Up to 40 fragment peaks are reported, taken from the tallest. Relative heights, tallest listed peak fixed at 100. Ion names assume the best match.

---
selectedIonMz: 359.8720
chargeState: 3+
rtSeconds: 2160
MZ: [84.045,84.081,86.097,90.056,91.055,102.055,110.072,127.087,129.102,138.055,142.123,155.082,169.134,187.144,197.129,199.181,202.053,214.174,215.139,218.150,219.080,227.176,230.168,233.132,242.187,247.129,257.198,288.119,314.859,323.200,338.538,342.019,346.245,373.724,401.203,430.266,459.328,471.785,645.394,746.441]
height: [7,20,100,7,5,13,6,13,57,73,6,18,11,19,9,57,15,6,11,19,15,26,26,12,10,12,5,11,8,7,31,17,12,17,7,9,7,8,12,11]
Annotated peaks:
- E-18 immonium, 84.045
- K-17 immonium, 84.081
- L/I immonium, 86.097
- y1, 90.056
- E immonium, 102.055
- b2-64, 155.082
- y2, 218.150
- b2, 219.080
- y4^2+, 230.168
- TGE internal, 288.119
- y6^2+, 323.200
- precursor-64^3+, 338.538
- y3, 346.245
- y7^2+, 373.724
- LTGE internal, 401.203
- y8^2+, 430.266
- y4, 459.328
- y6, 645.394
- y7, 746.441
Possible peptides:
1. AM(+15.99)LTGELKKA [confident]
Mods: oxidation on M2 | Elemental formula: C46H84N12O15S | Calculated mass: 1076.5900 Da | Explained intensity: 48% | Cleavages seen: 7 of 9 | Protein's organism: Homo sapiens | Residues whose order the peaks leave open: A1-M2, G5-E6

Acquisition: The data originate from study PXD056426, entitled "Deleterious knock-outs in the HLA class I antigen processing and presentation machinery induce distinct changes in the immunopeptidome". The sample derives from Homo sapiens. Conditions of this sample: strain: HAP1; material: cultured cells; extract: HLA class I immunopeptides (W6/32 immunoprecipitation). Digestion: none; peptides measured without protease treatment. These are HCD spectra acquired on Q Exactive HF.